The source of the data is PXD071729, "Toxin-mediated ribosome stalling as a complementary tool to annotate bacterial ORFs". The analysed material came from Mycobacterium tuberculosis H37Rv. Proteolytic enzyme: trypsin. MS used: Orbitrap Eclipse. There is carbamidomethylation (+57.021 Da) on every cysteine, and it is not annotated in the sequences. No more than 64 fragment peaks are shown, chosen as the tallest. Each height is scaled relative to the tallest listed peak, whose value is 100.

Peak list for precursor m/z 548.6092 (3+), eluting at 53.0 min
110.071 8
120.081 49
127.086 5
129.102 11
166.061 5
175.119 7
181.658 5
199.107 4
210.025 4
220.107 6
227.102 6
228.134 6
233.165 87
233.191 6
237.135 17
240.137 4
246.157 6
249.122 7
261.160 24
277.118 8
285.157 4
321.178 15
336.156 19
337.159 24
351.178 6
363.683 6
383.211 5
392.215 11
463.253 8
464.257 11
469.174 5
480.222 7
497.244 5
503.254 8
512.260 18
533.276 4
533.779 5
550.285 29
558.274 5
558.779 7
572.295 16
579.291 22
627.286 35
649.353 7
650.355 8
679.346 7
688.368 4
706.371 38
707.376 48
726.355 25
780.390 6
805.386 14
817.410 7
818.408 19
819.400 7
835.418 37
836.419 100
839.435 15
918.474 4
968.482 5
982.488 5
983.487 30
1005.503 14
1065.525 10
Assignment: VHNLDPELVDEHAR - confident, 99%
Molecular formula: C70H110N22O24
Calculated mass: 1642.8063 Da
Mass error: -0.3 ppm
Intensity explained: 24%
Bonds covered: 12 of 13
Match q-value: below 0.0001
Protein: Uncharacterized protein Rv2742A (Rv2742A, P0DMQ8)
Protein positions: 99-112
Organism: Mycobacterium tuberculosis
Precursor neutral mass: 1642.806 Da
Order not fixed by the main ion series: V1-H2
Annotated peaks:
110.071 8 H immonium
120.081 49 none
127.086 5 none
129.102 11 none
166.061 5 none
175.119 7 y1
181.658 5 none
199.107 4 none
210.025 4 none
220.107 6 none
227.102 6 none
228.134 6 none
233.165 87 none
233.191 6 none
237.135 17 b2
240.137 4 none
246.157 6 y2
249.122 7 none
261.160 24 none
277.118 8 none
285.157 4 none
321.178 15 none
336.156 19 none
337.159 24 none
351.178 6 b3
363.683 6 y6++
383.211 5 y3
392.215 11 none
463.253 8 none
464.257 11 b4
469.174 5 none
480.222 7 int HNLD
497.244 5 none
503.254 8 none
512.260 18 y4
533.276 4 y9++
533.779 5 y9++ isotope
550.285 29 none
558.274 5 b10-NH3++
558.779 7 none
572.295 16 none
579.291 22 b5
627.286 35 y5
649.353 7 none
650.355 8 none
679.346 7 none
688.368 4 none
706.371 38 none
707.376 48 none
726.355 25 y6
780.390 6 none
805.386 14 b7
817.410 7 none
818.408 19 none
819.400 7 none
835.418 37 none
836.419 100 none
839.435 15 y7
918.474 4 b8
968.482 5 y8
982.488 5 none
983.487 30 none
1005.503 14 none
1065.525 10 y9